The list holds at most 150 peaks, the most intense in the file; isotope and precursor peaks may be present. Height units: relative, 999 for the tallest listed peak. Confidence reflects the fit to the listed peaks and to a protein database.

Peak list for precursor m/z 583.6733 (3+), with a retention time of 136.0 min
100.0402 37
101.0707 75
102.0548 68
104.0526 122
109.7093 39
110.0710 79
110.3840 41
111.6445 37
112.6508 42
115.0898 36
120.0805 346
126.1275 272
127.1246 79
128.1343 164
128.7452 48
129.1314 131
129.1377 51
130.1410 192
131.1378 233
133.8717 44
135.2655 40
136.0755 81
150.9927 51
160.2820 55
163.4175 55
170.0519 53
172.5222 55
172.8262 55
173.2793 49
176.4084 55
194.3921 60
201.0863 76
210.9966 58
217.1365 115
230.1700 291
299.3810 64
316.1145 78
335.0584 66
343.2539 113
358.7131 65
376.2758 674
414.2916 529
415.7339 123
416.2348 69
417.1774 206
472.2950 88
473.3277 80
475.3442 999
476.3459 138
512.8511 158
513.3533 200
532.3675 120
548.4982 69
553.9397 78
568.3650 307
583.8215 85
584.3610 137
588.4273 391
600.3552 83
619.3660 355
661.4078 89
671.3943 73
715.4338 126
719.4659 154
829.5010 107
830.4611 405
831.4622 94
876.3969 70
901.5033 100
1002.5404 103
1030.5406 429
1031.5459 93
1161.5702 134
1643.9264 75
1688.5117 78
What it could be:
  [TMT6plex]-LAPGFDAEMIVK[TMT6plex] (prob. 99%)
Mods: a TMT 6/10/11-plex tag on the N-terminus and a TMT 6/10/11-plex tag on K12
Calculated mass: 1747.9948 Da
Precursor error: +1.9 ppm
Explained intensity: 65%
Backbone bonds with an ion: 10 of 11
Protein match: peptidylprolyl isomerase (FKBP9, A0ABI7WEB9)
Location: 588-599
Taxon: Felis catus
Precursor neutral mass: 1747.998 Da
Stretches of unproven order: P3-G4
Fragment assignments: 475.3442 = y2; 376.2758 = y1; 414.2916 = b2; 1030.5406 = b8; 830.4611 = b6; 588.4273 = y3; 120.0805 = imm. F; 568.3650 = b4; 230.1700 = whole tag; 126.1275 = tag reporter; 131.1378 = tag reporter; 417.1774 = internal PGFD; 130.1410 = tag reporter; 128.1343 = tag reporter; 719.4659 = y4; 476.3459 = y2+i; 129.1314 = tag reporter; 715.4338 = b5; 104.0526 = imm. M; 343.2539 = b1; 1002.5404 = a8; 901.5033 = b7; 831.4622 = b6+i; 1031.5459 = b8+i; 127.1246 = tag reporter; 316.1145 = internal DAE; 201.0863 = internal AE; 102.0548 = imm. E; 129.1377 = tag reporter

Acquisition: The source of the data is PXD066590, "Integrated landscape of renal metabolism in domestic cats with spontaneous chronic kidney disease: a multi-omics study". Origin (species): Felis catus. Experimental condition: material: kidney medulla. The digestion used trypsin. Instrument | Orbitrap Fusion Lumos.